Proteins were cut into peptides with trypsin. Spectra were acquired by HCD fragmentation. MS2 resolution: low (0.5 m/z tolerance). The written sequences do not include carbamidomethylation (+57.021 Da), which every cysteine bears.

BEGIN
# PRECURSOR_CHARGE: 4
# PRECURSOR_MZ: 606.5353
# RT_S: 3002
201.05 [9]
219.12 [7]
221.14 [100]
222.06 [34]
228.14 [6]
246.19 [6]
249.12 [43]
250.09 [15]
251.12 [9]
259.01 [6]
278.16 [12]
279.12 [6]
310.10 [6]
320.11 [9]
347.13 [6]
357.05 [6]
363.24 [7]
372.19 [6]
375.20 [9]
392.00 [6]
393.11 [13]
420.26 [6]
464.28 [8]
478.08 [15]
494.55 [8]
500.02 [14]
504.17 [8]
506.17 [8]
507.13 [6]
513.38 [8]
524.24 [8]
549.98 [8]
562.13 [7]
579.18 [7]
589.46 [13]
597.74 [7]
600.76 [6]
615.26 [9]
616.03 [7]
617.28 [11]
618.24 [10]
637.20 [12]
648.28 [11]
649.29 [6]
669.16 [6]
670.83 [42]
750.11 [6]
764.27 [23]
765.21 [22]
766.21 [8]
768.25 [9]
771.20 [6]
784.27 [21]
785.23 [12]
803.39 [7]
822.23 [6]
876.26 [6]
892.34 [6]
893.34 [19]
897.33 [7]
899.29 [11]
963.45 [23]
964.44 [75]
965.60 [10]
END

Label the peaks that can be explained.
b2-H2O 201.05, b2 219.12, y2 278.16, y3-H2O 375.20, y3 393.11, b8++ 464.28, y4 506.17, y5 669.16, b12++ 670.83, b13++ 764.27, b6 771.20, y6 784.27, y6 iso1 785.23, y7 897.33, a8 899.29

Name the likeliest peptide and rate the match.
AFYHDHVGVADQWIDYIDMK
ID confidence: firm

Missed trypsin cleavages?
No missed sites.